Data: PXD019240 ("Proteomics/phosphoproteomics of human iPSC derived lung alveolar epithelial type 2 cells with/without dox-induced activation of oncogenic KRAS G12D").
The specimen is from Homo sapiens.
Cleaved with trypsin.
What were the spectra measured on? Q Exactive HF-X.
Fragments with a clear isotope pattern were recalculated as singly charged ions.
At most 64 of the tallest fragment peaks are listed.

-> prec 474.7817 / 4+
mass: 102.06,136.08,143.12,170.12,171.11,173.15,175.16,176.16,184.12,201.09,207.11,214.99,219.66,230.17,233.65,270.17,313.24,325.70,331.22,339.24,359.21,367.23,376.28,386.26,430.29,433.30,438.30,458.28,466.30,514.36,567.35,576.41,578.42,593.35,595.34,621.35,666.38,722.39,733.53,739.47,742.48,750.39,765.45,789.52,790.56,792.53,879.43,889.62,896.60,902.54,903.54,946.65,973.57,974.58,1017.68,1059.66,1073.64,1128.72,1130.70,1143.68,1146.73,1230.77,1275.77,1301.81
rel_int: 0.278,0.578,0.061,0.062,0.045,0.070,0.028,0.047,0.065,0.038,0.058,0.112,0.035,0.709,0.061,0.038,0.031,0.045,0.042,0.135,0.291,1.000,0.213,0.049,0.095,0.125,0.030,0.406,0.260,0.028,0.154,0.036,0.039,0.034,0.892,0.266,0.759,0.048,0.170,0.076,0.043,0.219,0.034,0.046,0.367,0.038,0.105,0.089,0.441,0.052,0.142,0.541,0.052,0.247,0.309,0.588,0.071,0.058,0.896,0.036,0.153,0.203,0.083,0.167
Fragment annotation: 376.28 = y_1, 433.30 = y_2, 790.56 = y_3, 889.62 = y_4, 946.65 = y_5, 1017.68 = y_6, 1146.73 = y_7, 1275.77 = y_8, 359.21 = b_1, 458.28 = b_2, 621.35 = b_3, 750.39 = b_4, 879.43 = b_5, 1128.72 = y_7-H2O, 331.22 = a_1, 430.29 = a_2, 593.35 = a_3, 722.39 = a_4, 514.36 = int(GVK[TMT6plex]), 102.06 = E immonium, 136.08 = Y immonium, 230.17 = cleaved tag
Interpretation: [TMT6plex]-EVYEEAGVK[TMT6plex]GK[TMT6plex] (confidence 99%)
PTMs: a TMT 6/10/11-plex tag on the N-terminus, a TMT 6/10/11-plex tag on K9 and a TMT 6/10/11-plex tag on K11
Formula: C77[13C]12H145N16[15N]3O25
Precursor mass error: +0.2 ppm
Bond coverage: 10 of 10
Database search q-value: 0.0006
Measured neutral mass: 1895.098 Da
Order not fixed by the main ion series: none